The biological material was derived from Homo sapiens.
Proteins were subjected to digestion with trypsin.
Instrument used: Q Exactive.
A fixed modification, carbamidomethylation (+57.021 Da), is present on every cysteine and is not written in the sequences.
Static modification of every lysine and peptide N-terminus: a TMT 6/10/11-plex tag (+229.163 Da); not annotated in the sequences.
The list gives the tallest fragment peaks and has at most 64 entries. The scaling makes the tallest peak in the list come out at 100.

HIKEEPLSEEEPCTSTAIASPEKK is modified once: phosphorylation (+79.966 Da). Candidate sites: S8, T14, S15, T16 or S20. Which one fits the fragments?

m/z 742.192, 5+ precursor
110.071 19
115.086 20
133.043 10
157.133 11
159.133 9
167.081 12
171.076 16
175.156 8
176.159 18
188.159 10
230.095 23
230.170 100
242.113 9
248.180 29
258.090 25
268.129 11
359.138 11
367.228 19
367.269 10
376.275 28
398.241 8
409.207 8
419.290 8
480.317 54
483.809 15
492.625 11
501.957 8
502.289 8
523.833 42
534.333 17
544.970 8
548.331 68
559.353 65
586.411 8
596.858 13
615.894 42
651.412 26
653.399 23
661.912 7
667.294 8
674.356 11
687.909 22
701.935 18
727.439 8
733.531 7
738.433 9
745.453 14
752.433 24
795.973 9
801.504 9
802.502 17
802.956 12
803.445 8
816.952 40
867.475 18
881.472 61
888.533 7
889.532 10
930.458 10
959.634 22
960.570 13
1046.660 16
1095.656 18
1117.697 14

HIKEEPLS[Phospho]EEEPCTSTAIASPEKK, modified at S8. There is a fit between y(11)++ at 795.973 and b(11)++ at 930.458 and S8, and none between y(11)++ at 795.973 and b(11)++ at 930.458 and T14. A modification at S8 accounts for y(10)++ at 745.453, y(11)++ at 795.973 and b(11)++ at 930.458, whereas one at S15 does not. Ion(s) y(9)++ at 701.935, y(10)++ at 745.453 and b(11)++ at 930.458: match for S8, no match for T16.

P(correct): 0.99
Peaks accounted for: 110.071 [immonium H] | 133.043 [immonium C(cam)] | 230.095 [PC-CO internal] | 230.170 [cleaved tag] | 258.090 [PC internal] | 359.138 [PCT internal] | 367.228 [b(1)] | 367.269 [y(2)++] | 376.275 [y(1)] | 398.241 [b(6)+++] | 419.290 [b(3)++] | 480.317 [b(2)] | 483.809 [b(4)++] | 523.833 [y(5)++] | 548.331 [b(5)++] | 559.353 [y(6)++] | 596.858 [b(6)++] | 615.894 [y(7)++] | 651.412 [y(8)++] | 653.399 [b(7)++] | 687.909 [b(8)-H3PO4++] | 701.935 [y(9)++] | 733.531 [y(2)] | 745.453 [y(10)++] | 752.433 [b(9)-H3PO4++] | 795.973 [y(11)++] | 816.952 [b(10)-H3PO4++] | 867.475 [y(12)-NH3++] | 881.472 [b(11)-H3PO4++] | 930.458 [b(11)++] | 959.634 [y(4)] | 1046.660 [y(5)] | 1095.656 [b(5)] | 1117.697 [y(6)]